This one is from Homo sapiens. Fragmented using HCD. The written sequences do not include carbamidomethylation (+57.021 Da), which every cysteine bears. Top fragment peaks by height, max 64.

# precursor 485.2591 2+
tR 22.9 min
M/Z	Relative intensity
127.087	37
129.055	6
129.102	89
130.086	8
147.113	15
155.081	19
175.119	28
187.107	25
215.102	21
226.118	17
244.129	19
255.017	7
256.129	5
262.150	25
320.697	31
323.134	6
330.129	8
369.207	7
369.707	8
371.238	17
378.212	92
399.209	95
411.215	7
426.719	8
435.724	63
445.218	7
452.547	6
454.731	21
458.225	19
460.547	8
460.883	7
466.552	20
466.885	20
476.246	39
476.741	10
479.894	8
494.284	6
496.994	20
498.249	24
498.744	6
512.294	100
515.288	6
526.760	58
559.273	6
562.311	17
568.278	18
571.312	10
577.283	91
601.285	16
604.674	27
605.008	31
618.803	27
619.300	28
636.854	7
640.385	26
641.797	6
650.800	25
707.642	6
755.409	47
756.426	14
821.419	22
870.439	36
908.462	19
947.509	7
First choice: VDDKIHSR, 99%
Mods: none | Molecular formula: C40H68N14O14 | Theoretical neutral mass: 968.5039 Da | Source protein: DNA-directed RNA polymerase II subunit RPB2 (POLR2B, P30876) | Order not shown by the fragments: none
Fragment ions: y4 at 512.294; y3 at 399.209; y6(2+) at 378.212; y7(2+) at 435.724; y6 at 755.409; parent-H2O(2+) at 476.246; y7 at 870.439; y5(2+) at 320.697; y1 at 175.119; y5 at 640.385; y2 at 262.150; a2 at 187.107; b2 at 215.102; b4 at 458.225; DK internal at 244.129; parent-NH3(2+) at 476.741; b5 at 571.312; b3 at 330.129; y7-H2O(2+) at 426.719; y6-H2O(2+) at 369.207; y4-H2O at 494.284